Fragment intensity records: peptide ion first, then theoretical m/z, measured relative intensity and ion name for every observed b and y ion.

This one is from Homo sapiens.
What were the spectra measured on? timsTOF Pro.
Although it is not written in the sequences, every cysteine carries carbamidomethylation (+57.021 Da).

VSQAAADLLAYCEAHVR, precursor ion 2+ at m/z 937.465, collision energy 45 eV
	274.187 ... 98 <y2>
	315.166 ... 64 <b3>
	386.203 ... 46 <b4>
	411.246 ... 56 <y3>
	457.241 ... 44 <b5>
	482.283 ... 72 <y4>
	528.278 ... 26 <b6>
	611.326 ... 15 <y5>
	643.305 ... 76 <b7>
	756.389 ... 75 <b8>
	771.357 ... 84 <y6>
	869.473 ... 37 <b9>
	934.420 ... 100 <y7>
	940.510 ... 40 <b10>
	1005.457 ... 34 <y8>
	1118.541 ... 38 <y9>
	1231.625 ... 13 <y10>
	1346.652 ... 56 <y11>
	1417.689 ... 37 <y12>
	1488.726 ... 36 <y13>
	1559.764 ... 29 <y14>

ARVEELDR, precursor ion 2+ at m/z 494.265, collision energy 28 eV
	228.146 ... 24 <b2>
	290.146 ... 100 <y2>
	403.230 ... 27 <y3>
	456.257 ... 97 <b4>
	532.273 ... 24 <y4>
	585.299 ... 42 <b5>
	661.315 ... 25 <y5>
	698.383 ... 62 <b6>
	760.384 ... 76 <y6>
	813.410 ... 23 <b7>

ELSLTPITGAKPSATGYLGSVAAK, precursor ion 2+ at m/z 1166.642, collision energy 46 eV
	289.187 ... 63 <y3>
	532.309 ... 54 <y6>
	544.298 ... 100 <b5>
	754.435 ... 58 <b7>
	983.541 ... 57 <b10>
	1111.636 ... 24 <b11>
	1221.647 ... 27 <y13>

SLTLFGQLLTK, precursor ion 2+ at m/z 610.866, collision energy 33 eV
	201.123 ... 21 <b2>
	248.160 ... 19 <y2>
	302.171 ... 18 <b3>
	361.245 ... 12 <y3>
	415.255 ... 12 <b4>
	474.329 ... 10 <y4>
	562.324 ... 18 <b5>
	602.387 ... 24 <y5>
	619.345 ... 8 <b6>
	659.409 ... 78 <y6>
	747.404 ... 15 <b7>
	806.477 ... 100 <y7>
	860.488 ... 9 <b8>
	919.561 ... 36 <y8>
	973.572 ... 5 <b9>
	1020.609 ... 25 <y9>

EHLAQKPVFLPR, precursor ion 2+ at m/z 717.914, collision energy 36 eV
	267.109 ... 41 <b2>
	272.172 ... 47 <y2>
	380.193 ... 98 <b3>
	385.256 ... 39 <y3>
	451.230 ... 50 <b4>
	579.289 ... 61 <b5>
	707.383 ... 26 <b6>
	728.445 ... 100 <y6>
	804.436 ... 26 <b7>
	856.540 ... 72 <y7>
	984.599 ... 12 <y8>
	1055.636 ... 53 <y9>
	1163.657 ... 23 <b10>
	1168.720 ... 41 <y10>

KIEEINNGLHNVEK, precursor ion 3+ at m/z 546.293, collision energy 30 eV
	375.224 ... 89 <y3>
	489.267 ... 72 <y4>
	613.356 ... 34 <b5>
	626.326 ... 85 <y5>
	631.828 ... 96 <b11^2>
	681.362 ... 100 <b12^2>
	698.347 ... 90 <y12^2>
	727.398 ... 62 <b6>
	754.889 ... 80 <y13^2>
	796.431 ... 42 <y7>
	841.441 ... 61 <b7>
	898.463 ... 74 <b8>
	910.474 ... 79 <y8>
	1011.547 ... 27 <b9>

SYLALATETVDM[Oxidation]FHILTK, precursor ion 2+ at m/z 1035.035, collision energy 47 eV
	248.160 ... 67 <y2>
	251.103 ... 87 <b2>
	361.245 ... 62 <y3>
	364.187 ... 93 <b3>
	435.224 ... 76 <b4>
	474.329 ... 61 <y4>
	548.308 ... 71 <b5>
	611.388 ... 63 <y5>
	619.345 ... 58 <b6>
	758.456 ... 13 <y6>
	849.435 ... 55 <b8>
	905.491 ... 100 <y7>
	950.483 ... 50 <b9>
	1220.634 ... 51 <y10>
	1349.677 ... 14 <y11>
	1634.846 ... 66 <y14>

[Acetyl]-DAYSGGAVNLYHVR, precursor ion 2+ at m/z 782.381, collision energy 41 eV
	229.082 ... 100 <b2>
	274.187 ... 40 <y2>
	392.145 ... 61 <b3>
	411.246 ... 43 <y3>
	479.177 ... 42 <b4>
	536.199 ... 50 <b5>
	574.310 ... 39 <y4>
	593.220 ... 72 <b6>
	664.257 ... 22 <b7>
	763.326 ... 49 <b8>
	801.437 ... 79 <y6>
	900.505 ... 53 <y7>
	971.542 ... 16 <y8>
	990.453 ... 30 <b10>
	1028.564 ... 71 <y9>
	1085.585 ... 57 <y10>
	1172.617 ... 25 <y11>
	1335.680 ... 49 <y12>

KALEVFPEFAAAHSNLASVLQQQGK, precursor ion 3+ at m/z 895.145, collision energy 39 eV
	313.223 ... 63 <b3>
	332.193 ... 53 <y3>
	393.231 ... 76 <b7^2>
	442.266 ... 47 <b4>
	460.251 ... 53 <y4>
	531.287 ... 63 <b9^2>
	541.334 ... 73 <b5>
	588.310 ... 62 <y5>
	593.333 ... 50 <y11^2>
	688.403 ... 63 <b6>
	701.394 ... 51 <y6>
	706.372 ... 47 <b13^2>
	749.888 ... 57 <b14^2>
	776.416 ... 92 <y15^2>
	811.934 ... 22 <y16^2>
	863.452 ... 36 <b16^2>
	885.468 ... 68 <y17^2>
	887.495 ... 45 <y8>
	898.970 ... 70 <b17^2>
	914.498 ... 13 <b8>
	942.486 ... 72 <b18^2>
	958.532 ... 46 <y9>
	992.020 ... 100 <b19^2>
	998.516 ... 88 <y19^2>
	1048.562 ... 73 <b20^2>
	1061.567 ... 48 <b9>
	1072.050 ... 51 <y20^2>
	1112.592 ... 29 <b21^2>
	1121.584 ... 40 <y21^2>
	1185.659 ... 79 <y11>
	1186.106 ... 29 <y22^2>
	1203.641 ... 77 <b11>
	1242.648 ... 30 <y23^2>
	1272.691 ... 45 <y12>
	1278.166 ... 55 <y24^2>
	1411.737 ... 43 <b13>

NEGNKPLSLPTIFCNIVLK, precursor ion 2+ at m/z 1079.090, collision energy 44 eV
	260.197 ... 79 <y2>
	301.114 ... 57 <b3>
	415.157 ... 62 <b4>
	543.252 ... 35 <b5>
	753.389 ... 100 <b7>
	893.491 ... 82 <y7>
	953.505 ... 74 <b9>
	1006.575 ... 69 <y8>
	1204.676 ... 66 <y10>
	1264.690 ... 18 <b12>